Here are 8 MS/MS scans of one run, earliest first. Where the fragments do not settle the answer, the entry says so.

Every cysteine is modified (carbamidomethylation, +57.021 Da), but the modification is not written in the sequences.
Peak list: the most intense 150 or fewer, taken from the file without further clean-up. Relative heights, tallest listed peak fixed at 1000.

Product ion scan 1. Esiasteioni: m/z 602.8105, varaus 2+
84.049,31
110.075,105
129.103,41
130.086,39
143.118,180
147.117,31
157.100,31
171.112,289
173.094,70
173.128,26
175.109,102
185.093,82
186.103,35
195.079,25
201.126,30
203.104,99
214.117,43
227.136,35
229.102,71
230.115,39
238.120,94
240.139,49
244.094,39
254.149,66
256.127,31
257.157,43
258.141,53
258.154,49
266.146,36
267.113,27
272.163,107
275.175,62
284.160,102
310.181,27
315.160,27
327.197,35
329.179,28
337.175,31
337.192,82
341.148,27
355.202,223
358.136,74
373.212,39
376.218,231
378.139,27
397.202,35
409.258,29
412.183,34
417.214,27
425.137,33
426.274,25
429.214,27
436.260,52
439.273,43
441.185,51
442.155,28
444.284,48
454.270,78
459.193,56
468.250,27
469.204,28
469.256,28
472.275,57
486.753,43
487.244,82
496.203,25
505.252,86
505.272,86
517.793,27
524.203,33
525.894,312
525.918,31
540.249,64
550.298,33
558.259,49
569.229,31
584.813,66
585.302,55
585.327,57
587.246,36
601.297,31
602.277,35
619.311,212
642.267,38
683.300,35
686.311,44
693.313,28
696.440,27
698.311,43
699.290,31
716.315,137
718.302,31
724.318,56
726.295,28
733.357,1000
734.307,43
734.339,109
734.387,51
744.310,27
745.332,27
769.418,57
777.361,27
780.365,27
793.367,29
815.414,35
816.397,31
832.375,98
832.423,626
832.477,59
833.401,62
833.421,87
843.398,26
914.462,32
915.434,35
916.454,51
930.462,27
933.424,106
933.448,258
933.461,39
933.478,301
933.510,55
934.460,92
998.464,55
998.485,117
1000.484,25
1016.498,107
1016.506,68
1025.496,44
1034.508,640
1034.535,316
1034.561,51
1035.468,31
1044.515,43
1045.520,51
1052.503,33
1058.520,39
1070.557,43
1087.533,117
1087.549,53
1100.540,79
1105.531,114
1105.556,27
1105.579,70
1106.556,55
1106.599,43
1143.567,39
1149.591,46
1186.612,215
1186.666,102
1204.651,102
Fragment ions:
- y2, 275.18
- y3, 376.22
- y4, 505.25
- y5, 619.31
- y6, 733.36
- y7, 832.42
- y8, 933.46
- y9, 1034.51
- b2, 171.11
- b3, 272.16
- b4, 373.21
- b5, 472.28
- b9, 930.46
- b10, 1058.52
- y1-H2O, 129.10
- y1-NH3, 130.09
- y2-NH3, 258.14
- y4-H2O, 487.24
- y6-NH3, 716.32
- y8-NH3, 916.45
- y9-H2O, 1016.50
- b3-H2O, 254.15
- b4-H2O, 355.20
- b5-H2O, 454.27
- a2, 143.12
- a5, 444.28
- internal VT-CO, 173.13
- internal TT-CO, 175.11
- internal TT-H2O, 185.09
- internal VT, 201.13
- internal TT, 203.10
- internal TQ, 230.12
- internal NE, 244.09
- internal NNE, 358.14
- internal TVNN, 429.21
- y7 iso1, 833.42
Best match: AVTTVNNETQK (prob. 0.60) or VATTVNNETQK (prob. 0.30)
More than one peptide fits the precursor and some of the fragments.

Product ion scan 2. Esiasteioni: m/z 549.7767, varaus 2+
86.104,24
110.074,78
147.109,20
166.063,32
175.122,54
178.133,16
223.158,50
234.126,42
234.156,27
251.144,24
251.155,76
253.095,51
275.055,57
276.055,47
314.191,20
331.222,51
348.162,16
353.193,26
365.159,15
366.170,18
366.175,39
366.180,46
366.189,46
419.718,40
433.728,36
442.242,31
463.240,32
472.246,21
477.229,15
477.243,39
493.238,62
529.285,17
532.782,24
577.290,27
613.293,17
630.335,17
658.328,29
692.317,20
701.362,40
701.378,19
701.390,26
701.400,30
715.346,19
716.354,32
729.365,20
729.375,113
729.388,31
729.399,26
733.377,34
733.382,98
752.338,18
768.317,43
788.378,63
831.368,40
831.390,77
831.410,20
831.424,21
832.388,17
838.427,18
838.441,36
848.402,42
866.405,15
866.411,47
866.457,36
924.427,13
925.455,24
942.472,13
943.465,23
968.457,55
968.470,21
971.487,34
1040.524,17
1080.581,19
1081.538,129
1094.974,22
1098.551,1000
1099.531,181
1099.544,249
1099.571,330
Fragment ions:
- y1, 175.12
- y2, 331.22
- y5, 733.38
- y6, 848.40
- y7++, 493.24
- b2, 251.16
- b3, 366.18
- b7, 924.43
- y2-NH3, 314.19
- y5-NH3, 716.35
- y6-NH3, 831.37
- y7-NH3, 968.46
- b3-H2O, 348.16
- a2, 223.16
- precursor, 1098.55
- immonium H, 110.07
Best match: IHDLCERR (prob. 0.90)
Mods: only the fixed ones; Theoretical neutral mass: 1097.5400 Da; Mass error: -1.1 ppm; Backbone bonds with an ion: 5 of 7

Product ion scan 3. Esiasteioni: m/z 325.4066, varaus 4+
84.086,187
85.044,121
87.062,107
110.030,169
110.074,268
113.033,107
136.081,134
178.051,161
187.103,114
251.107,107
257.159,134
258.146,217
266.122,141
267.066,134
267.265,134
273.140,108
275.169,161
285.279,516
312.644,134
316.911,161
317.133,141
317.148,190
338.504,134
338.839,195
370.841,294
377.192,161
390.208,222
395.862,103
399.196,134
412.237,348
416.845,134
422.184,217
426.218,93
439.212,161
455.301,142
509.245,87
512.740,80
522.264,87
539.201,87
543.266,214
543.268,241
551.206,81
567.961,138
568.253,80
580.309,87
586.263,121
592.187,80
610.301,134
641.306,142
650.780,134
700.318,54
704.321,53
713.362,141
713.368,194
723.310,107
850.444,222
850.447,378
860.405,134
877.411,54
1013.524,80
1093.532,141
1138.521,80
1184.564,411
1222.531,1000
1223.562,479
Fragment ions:
- y2, 275.17
- y3, 412.24
- y4, 543.27
- y6, 713.37
- y7, 850.44
- y8+++, 338.50
- y10, 1184.56
- y2-H2O, 257.16
- y2-NH3, 258.15
- immonium H, 110.07
Best match: NGNYHGIMHQK (prob. 0.99)
Mods: none; Theoretical neutral mass: 1297.5986 Da; Mass error: -1.0 ppm; Backbone bonds with an ion: 7 of 10

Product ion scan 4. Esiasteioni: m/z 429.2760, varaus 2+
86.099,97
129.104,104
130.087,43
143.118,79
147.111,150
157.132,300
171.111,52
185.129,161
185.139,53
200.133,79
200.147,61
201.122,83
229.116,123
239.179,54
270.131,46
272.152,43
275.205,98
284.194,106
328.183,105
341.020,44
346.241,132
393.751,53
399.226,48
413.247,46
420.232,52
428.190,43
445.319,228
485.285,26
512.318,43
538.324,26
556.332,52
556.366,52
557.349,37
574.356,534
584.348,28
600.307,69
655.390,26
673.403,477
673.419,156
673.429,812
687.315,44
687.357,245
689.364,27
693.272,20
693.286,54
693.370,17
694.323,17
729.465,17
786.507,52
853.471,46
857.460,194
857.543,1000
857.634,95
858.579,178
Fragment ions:
- y1, 147.11
- y2, 275.21
- y3, 346.24
- y4, 445.32
- y5, 574.36
- y6, 673.43
- y7, 786.51
- y7++, 393.75
- b2, 185.13
- b3, 284.19
- b4, 413.25
- b5, 512.32
- y1-NH3, 130.09
- a2, 157.13
- precursor, 857.54
- internal VA-CO, 143.12
- internal VA, 171.11
- internal VE-CO, 201.12
- internal VE, 229.12
- internal VEVA, 399.23
- immonium L/I, 86.10
Best match: ALVEVAKK (prob. 0.99)
Mods: none; Theoretical neutral mass: 856.5382 Da; Mass error: -0.9 ppm; Backbone bonds with an ion: 7 of 7

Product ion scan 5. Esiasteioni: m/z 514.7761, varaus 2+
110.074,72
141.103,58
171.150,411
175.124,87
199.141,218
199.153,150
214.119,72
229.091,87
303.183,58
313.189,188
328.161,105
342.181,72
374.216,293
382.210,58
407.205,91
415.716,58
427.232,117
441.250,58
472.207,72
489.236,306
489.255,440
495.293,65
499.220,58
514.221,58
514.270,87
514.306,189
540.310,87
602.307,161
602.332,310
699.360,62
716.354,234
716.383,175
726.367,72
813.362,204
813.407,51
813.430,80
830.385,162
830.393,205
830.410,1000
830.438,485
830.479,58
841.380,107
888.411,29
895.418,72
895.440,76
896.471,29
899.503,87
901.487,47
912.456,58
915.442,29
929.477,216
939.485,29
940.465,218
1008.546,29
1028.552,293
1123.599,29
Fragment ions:
- y2, 303.18
- y3, 374.22
- y4, 489.24
- y5, 602.33
- y6, 716.35
- y7, 830.41
- y7++, 415.72
- y8, 929.48
- b2, 199.14
- b3, 313.19
- b4, 427.23
- b5, 540.31
- b7, 726.37
- y4-NH3, 472.21
- y8-NH3, 912.46
- a2, 171.15
- precursor, 1028.55
- internal VN, 214.12
- internal NN, 229.09
- internal VNN, 328.16
Best match: VVNNIDAQR (prob. 0.98)
Mods: none; Theoretical neutral mass: 1027.5411 Da; Mass error: -3.3 ppm; Backbone bonds with an ion: 7 of 8

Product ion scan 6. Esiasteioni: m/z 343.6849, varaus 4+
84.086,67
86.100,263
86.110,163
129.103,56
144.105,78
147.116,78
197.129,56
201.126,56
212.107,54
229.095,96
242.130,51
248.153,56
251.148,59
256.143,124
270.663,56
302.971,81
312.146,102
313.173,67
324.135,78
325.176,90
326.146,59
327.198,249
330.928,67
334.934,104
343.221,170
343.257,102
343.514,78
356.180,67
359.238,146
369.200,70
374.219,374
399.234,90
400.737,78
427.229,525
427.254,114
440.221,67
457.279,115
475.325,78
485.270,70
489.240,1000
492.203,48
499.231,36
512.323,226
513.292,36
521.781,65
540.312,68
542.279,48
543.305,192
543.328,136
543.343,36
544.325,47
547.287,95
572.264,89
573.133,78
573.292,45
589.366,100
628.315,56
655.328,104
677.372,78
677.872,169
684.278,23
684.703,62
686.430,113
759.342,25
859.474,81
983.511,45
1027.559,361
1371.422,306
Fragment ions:
- y1, 147.12
- y4, 475.33
- y5, 589.37
- y5+++, 197.13
- y6, 686.43
- y7++, 400.74
- y9++, 521.78
- b5, 572.26
- y1-H2O, 129.10
- b4-H2O, 440.22
Best match: ESLQNNPNLSKK (prob. 0.90)
Mods: none; Theoretical neutral mass: 1370.7154 Da; Mass error: -3.6 ppm; Backbone bonds with an ion: 6 of 11

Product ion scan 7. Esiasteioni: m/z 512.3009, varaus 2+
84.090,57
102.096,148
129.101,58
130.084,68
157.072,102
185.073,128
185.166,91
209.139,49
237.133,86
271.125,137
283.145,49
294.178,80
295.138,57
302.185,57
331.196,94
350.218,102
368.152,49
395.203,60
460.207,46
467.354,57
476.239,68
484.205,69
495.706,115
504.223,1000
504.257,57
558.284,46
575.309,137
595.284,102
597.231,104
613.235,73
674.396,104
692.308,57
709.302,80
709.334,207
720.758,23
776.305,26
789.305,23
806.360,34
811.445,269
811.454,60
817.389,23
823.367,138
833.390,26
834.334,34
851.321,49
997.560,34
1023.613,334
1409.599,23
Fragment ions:
- y5, 476.24
- y6, 575.31
- y7, 674.40
- y8, 811.45
- b3, 350.22
- y1-H2O, 129.10
- y1-NH3, 130.08
- y6-NH3, 558.28
- a2, 185.17
Best match: VIHVVGTNGK (prob. 0.90)
Mods: none; Theoretical neutral mass: 1022.5873 Da; Mass error: -0.0 ppm; Backbone bonds with an ion: 4 of 9

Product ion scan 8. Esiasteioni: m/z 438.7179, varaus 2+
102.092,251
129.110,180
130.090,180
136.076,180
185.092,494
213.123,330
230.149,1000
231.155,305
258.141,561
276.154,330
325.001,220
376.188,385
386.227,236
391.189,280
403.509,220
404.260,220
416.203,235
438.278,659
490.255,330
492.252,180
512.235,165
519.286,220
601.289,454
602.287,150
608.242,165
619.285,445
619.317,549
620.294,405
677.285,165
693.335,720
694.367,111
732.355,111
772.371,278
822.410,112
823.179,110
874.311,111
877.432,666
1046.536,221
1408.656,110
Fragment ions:
- y2, 276.15
- y3, 391.19
- y4, 490.26
- y5, 619.29
- b2, 258.14
- b5, 601.29
- a2, 230.15
- b5 iso1, 602.29
Best match: EKEVDEK (prob. 0.90)
Mods: none; Theoretical neutral mass: 875.4236 Da; Mass error: -2.7 ppm; Backbone bonds with an ion: 4 of 6

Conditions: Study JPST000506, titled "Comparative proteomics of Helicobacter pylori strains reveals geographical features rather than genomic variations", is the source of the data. Sample details: organism: Helicobacter pylori. The digesting enzyme was trypsin.